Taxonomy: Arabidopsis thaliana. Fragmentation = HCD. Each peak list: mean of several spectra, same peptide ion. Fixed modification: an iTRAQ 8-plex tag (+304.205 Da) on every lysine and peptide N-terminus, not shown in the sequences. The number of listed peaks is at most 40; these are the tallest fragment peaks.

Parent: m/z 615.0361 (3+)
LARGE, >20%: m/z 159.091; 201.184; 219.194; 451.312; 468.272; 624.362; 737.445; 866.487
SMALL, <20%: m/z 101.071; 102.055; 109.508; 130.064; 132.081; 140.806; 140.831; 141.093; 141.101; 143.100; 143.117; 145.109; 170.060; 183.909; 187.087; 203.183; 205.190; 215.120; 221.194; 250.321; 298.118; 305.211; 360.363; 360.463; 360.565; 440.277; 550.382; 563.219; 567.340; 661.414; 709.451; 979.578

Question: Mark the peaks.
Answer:
y1 451.312
y2 550.382
b1 468.272
b2 567.340
b3 624.362
b4 737.445
b5 866.487
b6 979.578
y3-NH3 661.414
a1 440.277
a4 709.451
Imm-Q 101.071
Imm-E 102.055
Imm-W 159.091
tag ion 305.211

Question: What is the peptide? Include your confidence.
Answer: YVGLELWQVK (confident)